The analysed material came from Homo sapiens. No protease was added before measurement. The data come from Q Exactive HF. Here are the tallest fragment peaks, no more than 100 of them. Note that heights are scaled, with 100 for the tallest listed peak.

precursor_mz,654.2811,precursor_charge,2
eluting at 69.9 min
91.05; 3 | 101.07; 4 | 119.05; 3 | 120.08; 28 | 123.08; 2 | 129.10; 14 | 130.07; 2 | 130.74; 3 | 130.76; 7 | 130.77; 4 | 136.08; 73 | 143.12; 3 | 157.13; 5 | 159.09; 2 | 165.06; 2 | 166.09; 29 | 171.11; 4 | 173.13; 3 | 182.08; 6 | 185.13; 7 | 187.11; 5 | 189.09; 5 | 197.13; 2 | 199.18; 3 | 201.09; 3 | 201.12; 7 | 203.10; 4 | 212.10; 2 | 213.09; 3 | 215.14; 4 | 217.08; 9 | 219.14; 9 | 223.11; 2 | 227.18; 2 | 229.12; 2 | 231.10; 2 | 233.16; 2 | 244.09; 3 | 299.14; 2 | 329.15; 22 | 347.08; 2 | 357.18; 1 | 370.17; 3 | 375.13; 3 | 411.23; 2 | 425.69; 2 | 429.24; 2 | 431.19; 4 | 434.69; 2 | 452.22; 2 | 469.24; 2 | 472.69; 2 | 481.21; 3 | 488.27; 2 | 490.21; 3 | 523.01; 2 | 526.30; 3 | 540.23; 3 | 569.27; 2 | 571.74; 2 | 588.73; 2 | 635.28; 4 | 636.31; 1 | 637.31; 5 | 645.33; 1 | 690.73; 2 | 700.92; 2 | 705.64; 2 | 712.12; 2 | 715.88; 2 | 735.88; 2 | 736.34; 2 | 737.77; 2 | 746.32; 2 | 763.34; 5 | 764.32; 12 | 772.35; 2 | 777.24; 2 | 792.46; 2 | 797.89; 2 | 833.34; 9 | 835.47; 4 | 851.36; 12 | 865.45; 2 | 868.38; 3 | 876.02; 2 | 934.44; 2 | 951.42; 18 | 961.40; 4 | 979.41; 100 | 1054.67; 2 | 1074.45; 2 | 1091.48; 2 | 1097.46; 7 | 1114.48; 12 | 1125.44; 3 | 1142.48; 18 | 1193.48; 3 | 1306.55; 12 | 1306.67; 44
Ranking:
- SEFRDESQYF - 0.99
Monoisotopic mass: 1306.5466 Da
Error: +0.8 ppm
Share of listed intensity explained: 57%
Bonds covered: 6 of 9
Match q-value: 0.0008
Protein match: Phosphatidylinositol 3,4,5-trisphosphate-dependent Rac exchanger 1 protein (PREX1, Q8TCU6)
Position in protein: 584-593
Taxon: Homo sapiens
Marked peaks: b8 979.41, imm Y 136.08, y1 166.09, imm F 120.08, y2 329.15, a8 951.42, b9 1142.48, a9 1114.48, b6 764.32, b7 851.36, b2 217.08, b7-H2O 833.34, a2 189.09, b5 635.28, imm Q 101.07, b8-H2O 961.40, b8-H2O^2 481.21, b8^2 490.21, b9-NH3 1125.44, b9^2 571.74, y8 1091.48, y8-NH3 1074.45, b6-H2O 746.32